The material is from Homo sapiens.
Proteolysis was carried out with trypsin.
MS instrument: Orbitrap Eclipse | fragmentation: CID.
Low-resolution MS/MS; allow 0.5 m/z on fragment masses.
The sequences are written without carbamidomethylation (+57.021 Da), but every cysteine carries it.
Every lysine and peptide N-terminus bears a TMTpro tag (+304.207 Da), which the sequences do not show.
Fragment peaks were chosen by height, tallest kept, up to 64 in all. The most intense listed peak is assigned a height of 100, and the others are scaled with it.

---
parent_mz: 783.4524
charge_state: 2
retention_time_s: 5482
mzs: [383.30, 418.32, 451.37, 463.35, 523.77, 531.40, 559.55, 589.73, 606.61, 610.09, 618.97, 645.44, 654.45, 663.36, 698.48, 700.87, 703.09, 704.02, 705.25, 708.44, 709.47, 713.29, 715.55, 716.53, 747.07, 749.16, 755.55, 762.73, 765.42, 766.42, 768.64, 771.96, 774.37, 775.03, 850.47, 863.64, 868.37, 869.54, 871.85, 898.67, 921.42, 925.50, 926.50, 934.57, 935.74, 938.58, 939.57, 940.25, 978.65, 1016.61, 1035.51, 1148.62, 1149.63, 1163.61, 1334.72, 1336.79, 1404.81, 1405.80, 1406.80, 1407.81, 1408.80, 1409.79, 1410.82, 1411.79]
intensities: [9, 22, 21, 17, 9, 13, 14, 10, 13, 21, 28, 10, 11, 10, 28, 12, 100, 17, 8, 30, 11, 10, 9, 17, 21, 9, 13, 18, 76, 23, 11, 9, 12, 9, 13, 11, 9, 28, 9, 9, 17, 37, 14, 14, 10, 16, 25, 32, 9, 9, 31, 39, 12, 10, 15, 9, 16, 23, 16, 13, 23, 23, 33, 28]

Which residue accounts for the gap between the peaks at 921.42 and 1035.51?
Subtraction gives 114.09, which matches the residue mass of asparagine (N) (114.04).

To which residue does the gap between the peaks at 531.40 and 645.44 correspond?
Gap: 114.04 | Match: asparagine (N) | Residue mass: 114.04

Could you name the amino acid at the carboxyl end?
The residue is arginine (R).

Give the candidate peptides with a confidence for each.
LINAFASLAEGR (prob. 99%)

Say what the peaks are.
418.32 [b1], 531.40 [b2], 645.44 [b3], 698.48 [b4-H2O], 716.53 [b4], 774.37 [prec-H2O^2], 850.47 [y8], 863.64 [b5], 921.42 [y9], 934.57 [b6], 935.74 [b6+i], 1035.51 [y10], 1148.62 [y11], 1149.63 [y11+i], 1334.72 [b10]

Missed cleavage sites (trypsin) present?
None.